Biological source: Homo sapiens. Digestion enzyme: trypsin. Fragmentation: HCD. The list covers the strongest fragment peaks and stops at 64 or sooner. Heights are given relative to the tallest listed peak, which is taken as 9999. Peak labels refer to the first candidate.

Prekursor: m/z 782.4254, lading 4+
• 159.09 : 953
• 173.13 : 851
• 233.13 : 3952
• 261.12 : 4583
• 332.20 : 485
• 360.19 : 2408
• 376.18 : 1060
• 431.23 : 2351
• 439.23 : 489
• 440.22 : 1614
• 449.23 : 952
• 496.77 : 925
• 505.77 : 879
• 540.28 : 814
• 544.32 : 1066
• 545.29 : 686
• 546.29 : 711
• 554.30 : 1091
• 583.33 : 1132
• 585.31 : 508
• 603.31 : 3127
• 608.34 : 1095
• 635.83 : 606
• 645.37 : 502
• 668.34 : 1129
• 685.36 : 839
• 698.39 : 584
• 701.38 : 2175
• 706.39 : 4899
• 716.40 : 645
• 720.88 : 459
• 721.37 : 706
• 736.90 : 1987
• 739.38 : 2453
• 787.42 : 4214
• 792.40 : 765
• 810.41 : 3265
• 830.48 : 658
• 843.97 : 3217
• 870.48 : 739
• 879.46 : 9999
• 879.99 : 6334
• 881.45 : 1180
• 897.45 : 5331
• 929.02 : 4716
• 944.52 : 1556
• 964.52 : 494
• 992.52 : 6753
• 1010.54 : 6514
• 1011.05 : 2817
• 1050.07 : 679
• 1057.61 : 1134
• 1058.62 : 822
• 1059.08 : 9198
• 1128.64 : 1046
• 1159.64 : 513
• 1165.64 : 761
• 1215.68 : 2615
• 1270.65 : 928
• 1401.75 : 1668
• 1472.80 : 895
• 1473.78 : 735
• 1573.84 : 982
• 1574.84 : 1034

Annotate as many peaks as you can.
- y20²⁺, 1059.08
- b10-H2O, 992.52
- b10, 1010.54
- b9, 897.45
- y20³⁺, 706.39
- y18²⁺, 929.02
- int(PY), 261.12
- y15²⁺, 787.42
- int(PY-CO), 233.13
- b8, 810.41
- y16²⁺, 843.97
- y6, 603.31
- y12, 1215.68
- b7, 739.38
- int(PYV), 360.19
- int(PYVA), 431.23
- y13²⁺, 701.38
- y14²⁺, 736.90
- y13, 1401.75
- b9-H2O²⁺, 440.22
- y9, 944.52
- y10, 1057.61
- b6, 668.34
- y12²⁺, 608.34
- b11²⁺, 554.30
- int(PYVAL), 544.32
- y3, 376.18
- y11, 1128.64
- y15 M+1, 1574.84
- y15, 1573.84
- W immonium, 159.09
- b9²⁺, 449.23
- b12, 1270.65
- b10-H2O²⁺, 496.77
- y14, 1472.80
- b10²⁺, 505.77
- a2, 173.13
- b13²⁺, 685.36
- b5, 540.28
- b8-H2O, 792.40
- y17-H2O²⁺, 870.48
- y5, 546.29
- b14²⁺ M+1, 721.37
- b11-H2O²⁺, 545.29
- y20-H2O²⁺, 1050.07
- y8, 830.48
- b12²⁺, 635.83
- y6-H2O, 585.31
- b4, 439.23
- b14²⁺, 720.88

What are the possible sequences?
SLTHTQAASLPYVALTAWSAINKVGGLNDK - confident, 99%

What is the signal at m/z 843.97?
The peak at m/z 843.97 is assigned to y16²⁺, which represents the last 16 residues (LTAWSAINKVGGLNDK), charge 2+.

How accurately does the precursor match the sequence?
The deviation from the calculated m/z of 782.4200 is +6.9 ppm.

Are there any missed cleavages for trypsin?
It contains 1, located after K23.

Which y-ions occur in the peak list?
y3, y5, y6, y8, y9, y10, y11, y12, y13, y14, y15, y16, y18 and y20.